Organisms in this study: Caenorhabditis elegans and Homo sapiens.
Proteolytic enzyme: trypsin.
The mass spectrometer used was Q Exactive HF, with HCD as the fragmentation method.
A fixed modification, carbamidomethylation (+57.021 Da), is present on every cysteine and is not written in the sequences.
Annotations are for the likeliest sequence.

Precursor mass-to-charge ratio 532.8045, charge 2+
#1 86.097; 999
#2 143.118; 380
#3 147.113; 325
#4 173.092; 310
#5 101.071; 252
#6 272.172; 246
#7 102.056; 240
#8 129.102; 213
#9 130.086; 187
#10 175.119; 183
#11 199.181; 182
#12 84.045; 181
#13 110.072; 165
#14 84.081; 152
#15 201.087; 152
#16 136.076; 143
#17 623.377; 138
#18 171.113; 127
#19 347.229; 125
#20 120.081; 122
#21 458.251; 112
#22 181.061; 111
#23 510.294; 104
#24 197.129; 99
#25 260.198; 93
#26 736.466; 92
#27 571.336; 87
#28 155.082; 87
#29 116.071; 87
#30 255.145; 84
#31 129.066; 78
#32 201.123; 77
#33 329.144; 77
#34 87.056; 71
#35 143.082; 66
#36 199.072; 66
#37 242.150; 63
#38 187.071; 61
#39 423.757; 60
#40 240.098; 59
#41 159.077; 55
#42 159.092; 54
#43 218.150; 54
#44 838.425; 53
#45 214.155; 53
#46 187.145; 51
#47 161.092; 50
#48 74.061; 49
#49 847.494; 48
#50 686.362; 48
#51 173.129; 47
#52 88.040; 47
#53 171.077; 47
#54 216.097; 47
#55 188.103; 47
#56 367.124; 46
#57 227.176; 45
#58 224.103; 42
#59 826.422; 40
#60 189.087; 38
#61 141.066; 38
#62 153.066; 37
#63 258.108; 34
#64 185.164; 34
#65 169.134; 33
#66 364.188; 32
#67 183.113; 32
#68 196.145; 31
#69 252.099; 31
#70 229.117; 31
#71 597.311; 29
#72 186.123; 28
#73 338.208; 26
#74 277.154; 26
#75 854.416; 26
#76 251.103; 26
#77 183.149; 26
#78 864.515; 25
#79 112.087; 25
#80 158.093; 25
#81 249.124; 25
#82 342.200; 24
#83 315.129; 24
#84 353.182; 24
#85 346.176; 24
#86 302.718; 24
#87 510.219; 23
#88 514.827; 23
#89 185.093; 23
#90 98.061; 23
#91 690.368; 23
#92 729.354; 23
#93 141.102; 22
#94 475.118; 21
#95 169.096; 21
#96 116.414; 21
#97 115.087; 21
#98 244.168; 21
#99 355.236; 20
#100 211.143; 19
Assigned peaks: 86.097 = immonium L/I, 147.113 = y1, 173.092 = a2, 101.071 = immonium Q, 102.056 = immonium E, 129.102 = y1-H2O, 130.086 = y1-NH3, 84.045 = immonium E-H2O, 84.081 = immonium K-NH3, 201.087 = b2, 136.076 = immonium Y, 623.377 = y5, 347.229 = y3, 510.294 = y4, 260.198 = y2, 736.466 = y6, 329.144 = b3, 423.757 = y7-H2O^2, 847.494 = y7-NH3, 364.188 = int. LYS, 864.515 = y7, 346.176 = int. LYS-H2O, 355.236 = int. QIL
Best candidate: AEQILYSLK (very strong)
Chemical formula: C49H81N11O15; Monoisotopic mass: 1063.5914 Da; Precursor error: +2.9 ppm; Share of listed intensity explained: 47%; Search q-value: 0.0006; Source protein: Nucleoporin_N domain-containing protein (npp-8, Q95Y15); Position in protein: 556-564; Stretches of unproven order: A1-E2